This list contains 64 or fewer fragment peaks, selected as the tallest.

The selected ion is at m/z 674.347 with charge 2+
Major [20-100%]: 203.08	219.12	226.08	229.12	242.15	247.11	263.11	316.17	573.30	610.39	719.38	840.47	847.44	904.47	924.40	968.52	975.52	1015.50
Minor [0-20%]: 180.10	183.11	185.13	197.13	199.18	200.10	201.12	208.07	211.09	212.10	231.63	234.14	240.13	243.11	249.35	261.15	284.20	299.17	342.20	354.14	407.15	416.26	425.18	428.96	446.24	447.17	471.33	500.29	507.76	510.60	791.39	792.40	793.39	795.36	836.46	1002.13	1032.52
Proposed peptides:
1. MALQGGAGM[Oxidation]VQLR | 99%
Mods: oxidation on M9; Formula: C55H98N18O17S2; Monoisotopic mass: 1346.6799 Da; Intensity explained: 38%; Bond coverage: 6 of 12; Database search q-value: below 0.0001
Fragment assignments:
840.47: y9-CH4SO
904.47: y9
203.08: b2
573.30: y11++
847.44: y8
1015.50: y10-NH3
968.52: y10-CH4SO
316.17: b3
719.38: y6
1032.52: y10
243.11: internal QGG
299.17: internal LQG
416.26: y3

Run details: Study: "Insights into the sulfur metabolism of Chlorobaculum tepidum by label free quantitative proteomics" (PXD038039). The specimen is from Chlorobaculum tepidum TLS. Sample conditions: material: whole cell lysate; time: 20 hours post incubation. The digestion used trypsin. Fragmentation used: HCD.